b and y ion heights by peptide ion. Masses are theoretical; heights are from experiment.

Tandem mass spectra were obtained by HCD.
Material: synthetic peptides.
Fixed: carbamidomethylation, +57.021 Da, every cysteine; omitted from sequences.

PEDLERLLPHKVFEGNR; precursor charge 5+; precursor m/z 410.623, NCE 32
175.119 200 y1
227.103 90 b2
289.162 200 y2
342.130 110 b3
346.183 999 y3
361.861 50 y9(3+)
370.682 240 b6(2+)
400.884 50 b10(3+)
425.233 50 y7(2+)
427.224 240 b7(2+)
443.582 110 b11(3+)
455.214 20 b4
475.226 240 y4
476.605 90 b12(3+)
483.766 130 b8(2+)
489.284 20 y12(3+)
493.762 150 y8(2+)
525.628 10 b13(3+)
532.293 110 b9(2+)
542.288 130 y9(2+)
569.993 30 y14(3+)
600.822 90 b10(2+)
608.336 30 y15(3+)
622.294 140 y5
664.870 30 b11(2+)
721.363 150 y6
849.458 90 y7
852.459 20 b14(2+)
853.441 40 b7
966.525 70 b8

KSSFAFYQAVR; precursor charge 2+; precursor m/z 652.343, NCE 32
175.119 200 y1
216.134 150 b2
274.187 30 y2
303.166 40 b3
345.224 70 y3
450.235 40 b4
473.283 110 y4
501.264 10 y8(2+)
521.272 50 b5
636.346 310 y5
668.340 40 b6
783.415 480 y6
831.404 20 b7
854.452 529 y7
959.462 10 b8
1001.520 290 y8
1030.499 10 b9
1088.552 649 y9
1129.568 20 b10
1175.584 999 y10

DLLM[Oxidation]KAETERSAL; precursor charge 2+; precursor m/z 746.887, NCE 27
132.102 40 y1
203.139 20 y2
229.118 500 b2
342.202 490 b3
446.272 120 y4
489.238 220 b4
502.772 160 y9(2+)
575.315 100 y5
576.290 519 y10(2+)
602.306 120 b10(2+)
617.333 60 b5
632.832 509 y11(2+)
645.822 70 b11(2+)
676.362 300 y6
681.340 340 b12(2+)
688.370 110 b6
689.374 420 y12(2+)
805.405 450 y7
817.412 80 b7
876.442 999 y8
918.460 30 b8
1004.537 519 y9
1151.573 190 y10
1264.657 40 y11

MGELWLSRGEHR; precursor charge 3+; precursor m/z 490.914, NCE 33
175.119 120 y1
189.069 80 b2
312.178 140 y2
318.112 70 b3
371.191 30 y6(2+)
427.733 70 y7(2+)
498.242 20 y4
520.773 220 y8(2+)
577.315 240 y9(2+)
641.836 180 y10(2+)
670.347 999 y11(2+)

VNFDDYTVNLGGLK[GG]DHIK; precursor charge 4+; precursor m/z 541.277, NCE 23
147.113 20 y1
214.119 140 b2
260.197 10 y2
361.187 20 b3
365.549 10 y9(3+)
397.256 20 y3
403.563 40 y10(3+)
434.256 10 y6(2+)
436.586 70 y11(3+)
462.767 40 y7(2+)
470.268 40 y12(3+)
476.214 20 b4
491.277 420 y8(2+)
512.283 30 y4
524.623 20 y13(3+)
547.819 230 y9(2+)
591.241 190 b5
604.841 999 y10(2+)
650.330 70 y16(3+)
654.375 480 y11(2+)
688.345 10 y17(3+)
704.899 280 y12(2+)
754.304 110 b6
754.421 20 y5
786.431 20 y13(2+)
843.944 40 y14(2+)
855.352 110 b7
901.458 30 y15(2+)
924.526 20 y7
954.420 20 b8
981.548 60 y8
1068.463 30 b9

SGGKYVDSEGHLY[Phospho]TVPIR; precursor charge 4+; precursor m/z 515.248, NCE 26
145.061 130 b2
175.119 100 y1
193.132 390 y3(2+)
288.203 70 y2
330.177 60 b4
354.172 170 b7(2+)
385.256 999 y3
471.246 30 y7(2+)
484.324 30 y4
493.241 120 b5
525.556 20 b14(3+)
539.776 20 y8(2+)
559.249 20 b11(2+)
568.287 290 y9(2+)
585.372 70 y5
592.309 90 b6
615.791 30 b12(2+)
632.808 110 y10(2+)
638.643 300 y16(3+)
657.651 549 y17(3+)
676.324 509 y11(2+)
707.336 100 b7
733.837 509 y12(2+)
737.306 190 b13(2+)
783.372 100 y13(2+)
787.830 410 b14(2+)
828.402 110 y6
837.364 20 b15(2+)
864.903 140 y14(2+)
941.486 30 y7

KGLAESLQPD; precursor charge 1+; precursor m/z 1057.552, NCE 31
231.098 60 y2
299.208 50 b3
359.156 20 y3
370.245 120 b4
499.287 250 b5
586.320 170 b6
699.404 400 b7
827.462 999 b8
924.515 30 b9

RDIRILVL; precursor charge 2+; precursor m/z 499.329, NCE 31
132.102 340 y1
231.170 290 y2
271.164 460 b4(2+)
272.135 390 b2
327.706 250 b5(2+)
384.248 999 b6(2+)
433.782 739 b7(2+)
541.320 60 b4
613.440 70 y5
654.405 180 b5
726.524 629 y6
767.489 140 b6
841.551 170 y7